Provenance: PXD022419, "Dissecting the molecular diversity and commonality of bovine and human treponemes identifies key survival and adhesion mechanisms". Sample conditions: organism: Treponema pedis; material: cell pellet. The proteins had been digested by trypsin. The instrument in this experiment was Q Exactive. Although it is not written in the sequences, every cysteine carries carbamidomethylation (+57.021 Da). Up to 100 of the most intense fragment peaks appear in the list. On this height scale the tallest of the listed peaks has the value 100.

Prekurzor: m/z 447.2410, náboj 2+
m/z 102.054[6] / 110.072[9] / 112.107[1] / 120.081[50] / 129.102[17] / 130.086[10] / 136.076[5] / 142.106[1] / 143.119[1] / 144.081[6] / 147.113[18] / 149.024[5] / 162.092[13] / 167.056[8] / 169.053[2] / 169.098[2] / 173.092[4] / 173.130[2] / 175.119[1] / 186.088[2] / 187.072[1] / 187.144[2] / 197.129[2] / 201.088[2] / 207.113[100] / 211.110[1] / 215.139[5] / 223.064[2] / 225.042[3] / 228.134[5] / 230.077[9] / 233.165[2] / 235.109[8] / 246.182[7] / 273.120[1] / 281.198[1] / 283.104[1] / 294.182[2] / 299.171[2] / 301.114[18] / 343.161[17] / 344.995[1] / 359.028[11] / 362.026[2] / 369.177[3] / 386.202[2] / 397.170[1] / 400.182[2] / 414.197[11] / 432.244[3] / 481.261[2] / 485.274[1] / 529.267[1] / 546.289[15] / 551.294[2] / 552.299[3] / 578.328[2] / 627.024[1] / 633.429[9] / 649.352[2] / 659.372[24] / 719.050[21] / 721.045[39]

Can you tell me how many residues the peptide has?
Residues: 8.

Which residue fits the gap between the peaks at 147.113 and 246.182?
Subtraction gives 99.069, which matches the residue mass of valine (V) (99.068).

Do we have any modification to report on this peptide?
No modifications to list.

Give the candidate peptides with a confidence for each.
SFLNDAVK
Certainty: probable

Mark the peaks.
120.08 is imm. F | 129.10 is y(1)-H2O | 130.09 is y(1)-NH3 | 147.11 is y(1) | 187.07 is internal DA | 207.11 is a(2) | 228.13 is internal LN | 230.08 is internal ND | 235.11 is b(2) | 246.18 is y(2) | 301.11 is internal NDA | 343.16 is internal LND | 400.18 is internal NDAV | 414.20 is internal LNDA | 432.24 is y(4) | 529.27 is y(5)-NH3 | 546.29 is y(5) | 659.37 is y(6)